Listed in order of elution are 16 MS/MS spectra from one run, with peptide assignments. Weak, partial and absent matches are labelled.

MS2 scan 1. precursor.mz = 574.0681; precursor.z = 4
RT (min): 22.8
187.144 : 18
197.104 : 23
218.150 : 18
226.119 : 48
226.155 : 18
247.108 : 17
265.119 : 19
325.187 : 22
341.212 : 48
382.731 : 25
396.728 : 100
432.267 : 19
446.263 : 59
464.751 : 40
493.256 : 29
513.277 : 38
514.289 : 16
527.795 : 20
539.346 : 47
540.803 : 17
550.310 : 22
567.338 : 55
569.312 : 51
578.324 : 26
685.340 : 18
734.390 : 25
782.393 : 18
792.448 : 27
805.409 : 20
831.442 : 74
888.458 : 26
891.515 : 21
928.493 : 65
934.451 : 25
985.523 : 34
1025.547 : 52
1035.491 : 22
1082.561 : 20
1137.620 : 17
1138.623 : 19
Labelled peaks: 218.150 is y2 | 734.390 is y6 | 831.442 is y7 | 928.493 is y8 | 464.751 is y8²⁺ | 1025.547 is y9 | 513.277 is y9²⁺ | 1138.623 is y10 | 567.338 is b5 | 792.448 is b7 | 396.728 is b7²⁺ | 891.515 is b8 | 446.263 is b8²⁺ | 527.795 is b9²⁺ | 578.324 is b10²⁺ | 197.104 is b2-NH3 | 550.310 is b5-NH3 | 1137.620 is b10-H2O | 569.312 is b10-H2O²⁺ | 539.346 is a5 | 226.119 is int PQ | 226.155 is int PK | 247.108 is int YT-H2O | 265.119 is int YT | 325.187 is int PQV | 685.340 is int PKEQMA
Putative peptide: GRPK[+57.0215]APQVYTIPPPKEQMAK
Assignment confidence: 0.70

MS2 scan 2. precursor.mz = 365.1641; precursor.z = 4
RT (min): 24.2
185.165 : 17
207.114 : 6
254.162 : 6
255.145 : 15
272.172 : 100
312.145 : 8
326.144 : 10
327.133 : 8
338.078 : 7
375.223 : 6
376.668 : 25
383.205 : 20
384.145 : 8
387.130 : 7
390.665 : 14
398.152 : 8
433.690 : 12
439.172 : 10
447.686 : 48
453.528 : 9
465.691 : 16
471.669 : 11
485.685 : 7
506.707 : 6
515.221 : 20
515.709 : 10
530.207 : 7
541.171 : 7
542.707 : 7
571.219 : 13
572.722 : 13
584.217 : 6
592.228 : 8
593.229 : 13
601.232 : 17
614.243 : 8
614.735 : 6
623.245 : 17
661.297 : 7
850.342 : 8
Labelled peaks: 272.172 is y2 | 572.722 is y9²⁺ | 623.245 is y10²⁺ | 254.162 is y2-H2O | 255.145 is y2-NH3 | 383.205 is y3-H2O | 661.297 is y5-NH3 | 471.669 is y7-NH3²⁺ | 614.243 is y10-H2O²⁺ | 614.735 is y10-NH3²⁺ | 185.165 is a2
Putative peptide: VITNANENYEPR, carrying a calcium ion in place of two protons (+37.947 Da) at an undetermined site
Assignment confidence: 0.40

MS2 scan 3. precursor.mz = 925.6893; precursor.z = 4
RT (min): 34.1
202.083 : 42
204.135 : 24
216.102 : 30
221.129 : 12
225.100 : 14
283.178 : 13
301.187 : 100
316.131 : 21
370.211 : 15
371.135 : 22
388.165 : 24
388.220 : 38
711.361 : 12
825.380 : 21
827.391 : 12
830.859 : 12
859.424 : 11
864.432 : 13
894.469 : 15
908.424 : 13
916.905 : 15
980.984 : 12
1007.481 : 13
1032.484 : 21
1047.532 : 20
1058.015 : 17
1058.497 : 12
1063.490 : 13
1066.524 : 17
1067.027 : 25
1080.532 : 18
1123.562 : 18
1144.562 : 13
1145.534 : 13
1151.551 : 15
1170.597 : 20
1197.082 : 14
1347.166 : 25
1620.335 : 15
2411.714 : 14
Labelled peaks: 204.135 is y2 | 301.187 is y3 | 388.220 is y4 | 1066.524 is y19²⁺ | 711.361 is y19³⁺ | 864.432 is y23³⁺ | 202.083 is b2 | 388.165 is b3 | 283.178 is y3-H2O | 370.211 is y4-H2O | 1058.015 is y19-NH3²⁺ | 371.135 is b3-NH3 | 225.100 is int SH | 316.131 is int WE | 1067.027 is y19²⁺ M+1
Putative peptide: SNWEAGNTFTC[+57.0215]SVLHEGLHNHHTEKSLSHSPGK at M+1
Assignment confidence: 0.50
Other possibilities: SNWEAGNTFTC[+57.0215]SVLHEGLHN[+0.9840]HHTEKSLSHSPGK (confidence 0.25)
The 1 Da shift has two readings: isotope or deamidation.

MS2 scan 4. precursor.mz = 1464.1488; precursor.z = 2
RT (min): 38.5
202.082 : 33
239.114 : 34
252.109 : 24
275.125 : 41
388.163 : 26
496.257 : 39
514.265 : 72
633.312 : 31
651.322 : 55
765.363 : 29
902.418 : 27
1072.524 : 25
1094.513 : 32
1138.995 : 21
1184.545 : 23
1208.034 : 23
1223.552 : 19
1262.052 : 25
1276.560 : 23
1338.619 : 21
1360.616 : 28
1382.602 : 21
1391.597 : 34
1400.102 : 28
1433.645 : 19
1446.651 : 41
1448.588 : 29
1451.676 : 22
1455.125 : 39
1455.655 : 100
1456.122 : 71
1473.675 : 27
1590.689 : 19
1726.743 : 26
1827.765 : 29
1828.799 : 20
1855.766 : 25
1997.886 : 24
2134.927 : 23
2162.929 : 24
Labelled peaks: 514.265 is y4 | 651.322 is y5 | 765.363 is y6 | 902.418 is y7 | 1072.524 is y9 | 1338.619 is y11 | 202.082 is b2 | 388.163 is b3 | 1726.743 is b15 | 1855.766 is b16 | 2162.929 is b19 | 1138.995 is b20²⁺ | 496.257 is y4-H2O | 633.312 is y5-H2O | 1184.545 is y10-NH3 | 1262.052 is y22-NH3²⁺ | 1382.602 is b24-NH3²⁺ | 1827.765 is a16 | 2134.927 is a19 | 1455.125 is precursor-H2O²⁺ | 1455.655 is precursor-NH3²⁺ | 239.114 is int HT | 252.109 is int HN | 275.125 is int HH
Putative peptide: SNWEAGNTFTC[+57.0215]SVLHEGLHNHHTEK with a sodium ion in place of a proton (+21.982 Da); the site is not settled
Assignment confidence: 0.40

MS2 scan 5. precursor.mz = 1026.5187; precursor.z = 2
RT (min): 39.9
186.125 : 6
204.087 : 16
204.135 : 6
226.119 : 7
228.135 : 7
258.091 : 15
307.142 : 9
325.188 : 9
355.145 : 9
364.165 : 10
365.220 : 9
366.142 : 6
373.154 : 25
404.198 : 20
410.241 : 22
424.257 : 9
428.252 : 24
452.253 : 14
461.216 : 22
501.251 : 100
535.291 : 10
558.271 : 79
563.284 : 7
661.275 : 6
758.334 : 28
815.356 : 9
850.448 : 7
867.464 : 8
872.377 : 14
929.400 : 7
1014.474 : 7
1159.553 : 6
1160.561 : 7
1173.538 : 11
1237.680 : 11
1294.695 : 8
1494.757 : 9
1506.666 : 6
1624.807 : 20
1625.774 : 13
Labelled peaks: 307.142 is y2 | 404.198 is y3 | 501.251 is y4 | 661.275 is y5 | 758.334 is y6 | 872.377 is y7 | 1173.538 is y10 | 1624.807 is y15 | 186.125 is b1 | 428.252 is b3 | 1294.695 is b12 | 410.241 is b3-H2O | 228.135 is int IN | 258.091 is int PC[+57.0215] | 325.188 is int INP | 355.145 is int PC[+57.0215]P | 452.253 is int PSGPI
Putative peptide: [+57.0215]-KLEPSGPISTINPC[+57.0215]PPC[+57.0215]K
Assignment confidence: 0.45
Other possibilities: K[+57.0215]LEPSGPISTINPC[+57.0215]PPC[+57.0215]K (confidence 0.40)
The doubt is over which residue is modified.

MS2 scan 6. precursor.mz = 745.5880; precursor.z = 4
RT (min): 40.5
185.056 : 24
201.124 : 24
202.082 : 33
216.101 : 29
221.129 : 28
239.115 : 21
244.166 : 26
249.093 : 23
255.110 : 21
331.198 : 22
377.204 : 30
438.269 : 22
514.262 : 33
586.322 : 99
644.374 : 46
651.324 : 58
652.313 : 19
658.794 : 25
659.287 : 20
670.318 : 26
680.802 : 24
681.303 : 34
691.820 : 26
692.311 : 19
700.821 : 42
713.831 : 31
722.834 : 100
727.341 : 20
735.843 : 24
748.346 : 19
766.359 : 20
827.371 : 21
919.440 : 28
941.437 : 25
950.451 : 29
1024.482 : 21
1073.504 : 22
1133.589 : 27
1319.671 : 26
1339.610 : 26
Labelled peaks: 244.166 is y2 | 331.198 is y3 | 586.322 is y6 | 1133.589 is y10 | 1319.671 is y11 | 919.440 is y15²⁺ | 201.124 is b2
Putative peptide: VTM[+15.9949]TC[+57.0215]SASSSISYMHWYQQKPGTSPK at M+1
Assignment confidence: 0.85
PTMs: oxidation on M3 and carbamidomethylation on C5; Chemical formula: C128H196N34O42S3

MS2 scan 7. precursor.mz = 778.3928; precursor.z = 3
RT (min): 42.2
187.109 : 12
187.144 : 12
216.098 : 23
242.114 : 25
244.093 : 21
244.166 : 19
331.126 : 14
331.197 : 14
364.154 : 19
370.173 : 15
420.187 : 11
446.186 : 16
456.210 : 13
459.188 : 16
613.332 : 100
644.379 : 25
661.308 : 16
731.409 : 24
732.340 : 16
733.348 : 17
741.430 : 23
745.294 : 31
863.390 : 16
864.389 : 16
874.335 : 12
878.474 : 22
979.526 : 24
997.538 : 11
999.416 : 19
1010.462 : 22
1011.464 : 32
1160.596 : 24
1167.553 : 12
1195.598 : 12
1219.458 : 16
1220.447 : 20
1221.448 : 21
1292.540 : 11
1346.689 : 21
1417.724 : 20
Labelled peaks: 244.166 is y2 | 331.197 is y3 | 613.332 is y6 | 741.430 is y7 | 997.538 is y9 | 1160.596 is y10 | 1346.689 is y11 | 1417.724 is y12 | 216.098 is b2 | 459.188 is b4 | 979.526 is y9-H2O | 331.126 is int SQD | 370.173 is int PGQS | 420.187 is int YQQ
Putative peptide: [+57.0215]-ASQDVSTAVAWYQQKPGQSPK
Assignment confidence: 0.70

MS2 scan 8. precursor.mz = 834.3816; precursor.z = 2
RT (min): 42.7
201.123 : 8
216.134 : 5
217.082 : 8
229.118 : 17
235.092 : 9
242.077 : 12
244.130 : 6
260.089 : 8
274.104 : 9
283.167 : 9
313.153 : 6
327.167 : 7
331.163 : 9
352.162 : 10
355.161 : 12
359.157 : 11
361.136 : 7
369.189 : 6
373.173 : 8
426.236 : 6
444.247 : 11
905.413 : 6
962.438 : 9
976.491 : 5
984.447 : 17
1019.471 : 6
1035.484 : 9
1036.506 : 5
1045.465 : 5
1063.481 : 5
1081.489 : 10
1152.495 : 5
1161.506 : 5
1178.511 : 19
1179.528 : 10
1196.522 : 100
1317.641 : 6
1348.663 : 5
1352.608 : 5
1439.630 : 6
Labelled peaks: 235.092 is y2 | 984.447 is y10 | 1196.522 is y12 | 1352.608 is y14 | 1439.630 is y15 | 229.118 is b2 | 373.173 is b4 | 217.082 is y2-H2O | 274.104 is y3-H2O | 361.136 is y4-H2O | 1178.511 is y12-H2O | 355.161 is b4-H2O | 201.123 is a2 | 242.077 is int DSG-H2O | 244.130 is int SGV | 260.089 is int DSG | 359.157 is int DSGV | 369.189 is int PDR
Putative peptide: LDSGVPDRFTGSGSGTD
Assignment confidence: 0.90
PTMs: none; Chemical formula: C68H106N20O29; Termini: one end was not made by the enzyme

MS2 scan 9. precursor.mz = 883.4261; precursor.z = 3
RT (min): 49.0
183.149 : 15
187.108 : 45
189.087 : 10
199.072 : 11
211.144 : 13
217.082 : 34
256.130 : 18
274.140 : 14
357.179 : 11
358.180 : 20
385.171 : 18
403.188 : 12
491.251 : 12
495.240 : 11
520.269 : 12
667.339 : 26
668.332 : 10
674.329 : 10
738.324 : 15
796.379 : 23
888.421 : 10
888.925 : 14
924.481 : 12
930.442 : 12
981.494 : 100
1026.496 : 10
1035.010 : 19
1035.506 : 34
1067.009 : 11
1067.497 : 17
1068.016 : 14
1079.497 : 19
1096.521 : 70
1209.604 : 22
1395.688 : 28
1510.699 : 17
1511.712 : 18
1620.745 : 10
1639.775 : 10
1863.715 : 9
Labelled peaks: 1096.521 is y8 | 1209.604 is y9 | 1395.688 is y10 | 1510.699 is y11 | 888.421 is y13²⁺ | 1067.009 is y16²⁺ | 187.108 is b2 | 274.140 is b3 | 403.188 is b4 | 1079.497 is y8-NH3 | 1620.745 is y12-H2O | 1035.010 is y16-CH4SO²⁺ | 256.130 is b3-H2O | 385.171 is b4-H2O | 358.180 is int PIM[+15.9949] | 495.240 is int PIM[+15.9949]H | 738.324 is int PIM[+15.9949]HQD | 888.925 is y13²⁺ M+1 | 1035.506 is y16-CH4SO²⁺ M+1 | 1511.712 is y11 M+1
Putative peptide: SVSELPIM[+15.9949]HQDWLNGKEFK[+58.0055]C[+57.0215]R
Assignment confidence: 0.30
Other possibilities: SVSELPIM[+15.9949]HQDWLNGK[+58.0055]EFKC[+57.0215]R (confidence 0.05)
The doubt is over which residue is modified.

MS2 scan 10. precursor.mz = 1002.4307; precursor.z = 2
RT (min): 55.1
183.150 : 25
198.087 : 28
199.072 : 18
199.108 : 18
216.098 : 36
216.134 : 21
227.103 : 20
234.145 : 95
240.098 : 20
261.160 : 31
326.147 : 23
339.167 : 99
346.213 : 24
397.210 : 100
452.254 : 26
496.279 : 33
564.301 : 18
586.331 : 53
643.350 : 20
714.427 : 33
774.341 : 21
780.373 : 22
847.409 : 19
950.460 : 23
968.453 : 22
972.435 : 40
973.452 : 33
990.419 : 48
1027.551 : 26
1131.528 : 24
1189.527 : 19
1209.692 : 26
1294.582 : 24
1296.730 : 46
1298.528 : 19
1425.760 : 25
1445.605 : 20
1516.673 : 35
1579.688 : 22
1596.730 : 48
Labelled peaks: 234.145 is y2 | 397.210 is y3 | 496.279 is y4 | 643.350 is y5 | 950.460 is y8 | 216.098 is b2 | 216.134 is y2-H2O | 198.087 is b2-H2O | 199.072 is b2-NH3 | 326.147 is b3-H2O
Putative peptide: NTQPIMDTDGSYFVYSK and a potassium ion in place of a proton (+37.956 Da), position not fixed by the fragments
Assignment confidence: 0.40

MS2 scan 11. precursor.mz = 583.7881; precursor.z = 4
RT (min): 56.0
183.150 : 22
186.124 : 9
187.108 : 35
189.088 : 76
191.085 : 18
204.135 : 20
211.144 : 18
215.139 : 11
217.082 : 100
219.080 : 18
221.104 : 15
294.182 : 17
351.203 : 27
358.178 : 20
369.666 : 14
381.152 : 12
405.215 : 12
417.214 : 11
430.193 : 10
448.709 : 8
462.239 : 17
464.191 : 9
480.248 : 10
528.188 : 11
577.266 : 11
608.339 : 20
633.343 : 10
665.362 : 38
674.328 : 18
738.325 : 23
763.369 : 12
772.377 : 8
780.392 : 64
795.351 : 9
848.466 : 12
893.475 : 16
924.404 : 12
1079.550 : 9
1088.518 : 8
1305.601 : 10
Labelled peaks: 294.182 is y2 | 780.392 is y6 | 893.475 is y7 | 1079.550 is y8 | 187.108 is b2 | 405.215 is y3-H2O | 763.369 is y6-NH3 | 795.351 is y12-NH3²⁺ | 358.178 is int PIM[+15.9949] | 381.152 is int HQD | 528.188 is int M[+15.9949]HQD | 738.325 is int PIM[+15.9949]HQD
Putative peptide: SVSELPIM[+15.9949]HQDWLNGK[+58.0055]EFK
Assignment confidence: 0.25

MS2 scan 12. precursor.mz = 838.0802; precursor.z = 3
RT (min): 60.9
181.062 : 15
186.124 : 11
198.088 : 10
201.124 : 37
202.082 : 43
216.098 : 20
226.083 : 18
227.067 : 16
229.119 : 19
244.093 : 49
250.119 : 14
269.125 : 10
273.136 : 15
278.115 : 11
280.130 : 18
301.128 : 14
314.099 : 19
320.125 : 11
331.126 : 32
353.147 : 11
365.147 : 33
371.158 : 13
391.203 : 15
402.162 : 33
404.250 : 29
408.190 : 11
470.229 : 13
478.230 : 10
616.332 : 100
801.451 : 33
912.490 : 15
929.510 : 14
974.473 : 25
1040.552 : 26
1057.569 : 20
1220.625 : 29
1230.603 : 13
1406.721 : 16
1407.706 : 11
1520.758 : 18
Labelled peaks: 404.250 is y4 | 616.332 is y6 | 801.451 is y7 | 929.510 is y8 | 1057.569 is y9 | 1220.625 is y10 | 1406.721 is y11 | 1520.758 is y12 | 402.162 is b4 | 912.490 is y8-NH3 | 1040.552 is y9-NH3 | 269.125 is b3-H2O | 974.473 is b9-H2O | 198.088 is int SQ-H2O | 201.124 is int IS | 202.082 is int SN | 216.098 is int SQ | 229.119 is int DI | 244.093 is int QD | 250.119 is int NY-CO | 273.136 is int NW-CO | 278.115 is int NY | 301.128 is int NW | 331.126 is int SQD | 365.147 is int SNY | 371.158 is int PDGT | 470.229 is int PDGTV | 478.230 is int ISNY
Putative peptide: ASQDISNYLNWYQQK[+57.0215]PDGTVK
Assignment confidence: 0.40

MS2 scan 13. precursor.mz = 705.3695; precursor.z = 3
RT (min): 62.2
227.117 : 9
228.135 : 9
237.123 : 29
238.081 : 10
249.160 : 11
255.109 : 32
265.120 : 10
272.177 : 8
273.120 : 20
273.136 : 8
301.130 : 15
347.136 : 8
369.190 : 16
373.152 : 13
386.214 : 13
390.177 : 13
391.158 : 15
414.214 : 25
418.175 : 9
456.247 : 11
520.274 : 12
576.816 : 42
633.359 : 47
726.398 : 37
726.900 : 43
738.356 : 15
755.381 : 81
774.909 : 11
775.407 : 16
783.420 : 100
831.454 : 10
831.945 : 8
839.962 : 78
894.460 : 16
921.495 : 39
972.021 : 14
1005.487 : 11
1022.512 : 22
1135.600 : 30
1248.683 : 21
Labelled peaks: 1248.683 is y10 | 738.356 is b6 | 1135.600 is b9 | 249.160 is a2
Putative peptide: LYGREPQLRDSLLQEFK plus a sodium ion in place of a proton (+21.982 Da), site not determined
Assignment confidence: 0.35

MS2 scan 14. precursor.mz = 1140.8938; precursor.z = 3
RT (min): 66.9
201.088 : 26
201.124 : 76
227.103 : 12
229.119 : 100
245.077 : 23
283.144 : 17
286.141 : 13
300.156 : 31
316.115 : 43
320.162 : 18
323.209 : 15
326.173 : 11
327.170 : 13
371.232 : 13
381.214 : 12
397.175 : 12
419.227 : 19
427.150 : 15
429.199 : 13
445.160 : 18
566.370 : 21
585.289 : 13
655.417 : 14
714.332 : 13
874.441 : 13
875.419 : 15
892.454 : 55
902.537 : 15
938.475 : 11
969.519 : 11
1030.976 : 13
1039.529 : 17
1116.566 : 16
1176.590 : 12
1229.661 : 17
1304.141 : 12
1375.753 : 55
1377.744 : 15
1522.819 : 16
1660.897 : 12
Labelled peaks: 902.537 is y9 | 1304.141 is y22²⁺ | 229.119 is b2 | 300.156 is b3 | 429.199 is b4 | 714.332 is b7 | 371.232 is y3-H2O | 201.124 is a2 | 286.141 is int DLG | 316.115 is int AED | 320.162 is int GVY | 445.160 is int EAED
Putative peptide: VEAEDLGVYYC[+57.0215]FQASHFPRTFGGGTKLEIK at M+1
Assignment confidence: 0.55

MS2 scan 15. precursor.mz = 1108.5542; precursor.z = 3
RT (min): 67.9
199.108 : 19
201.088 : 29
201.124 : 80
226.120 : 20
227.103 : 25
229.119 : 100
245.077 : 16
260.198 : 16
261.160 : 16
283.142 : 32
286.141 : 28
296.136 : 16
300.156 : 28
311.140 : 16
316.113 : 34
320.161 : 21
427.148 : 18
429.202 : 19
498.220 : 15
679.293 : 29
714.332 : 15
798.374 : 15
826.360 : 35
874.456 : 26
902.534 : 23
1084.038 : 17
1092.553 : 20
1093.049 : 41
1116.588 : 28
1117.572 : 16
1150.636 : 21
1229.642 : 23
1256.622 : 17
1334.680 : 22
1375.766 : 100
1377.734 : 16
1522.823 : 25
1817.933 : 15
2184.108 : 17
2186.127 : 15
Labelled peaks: no assignments
Putative peptide: no peptide assigned

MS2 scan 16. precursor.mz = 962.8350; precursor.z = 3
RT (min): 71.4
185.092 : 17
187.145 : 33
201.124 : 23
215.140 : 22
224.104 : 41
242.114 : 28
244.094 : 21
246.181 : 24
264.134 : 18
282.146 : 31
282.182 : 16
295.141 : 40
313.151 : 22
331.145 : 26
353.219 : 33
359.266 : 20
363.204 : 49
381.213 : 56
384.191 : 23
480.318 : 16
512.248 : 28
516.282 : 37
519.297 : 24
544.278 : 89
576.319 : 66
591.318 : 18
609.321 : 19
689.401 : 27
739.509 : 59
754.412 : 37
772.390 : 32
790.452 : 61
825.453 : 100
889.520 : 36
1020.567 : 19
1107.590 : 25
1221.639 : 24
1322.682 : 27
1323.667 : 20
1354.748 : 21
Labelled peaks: no assignments
Putative peptide: unknown

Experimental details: The protease here was trypsin. Fragmentation was carried out by HCD, with Q Exactive as the instrument.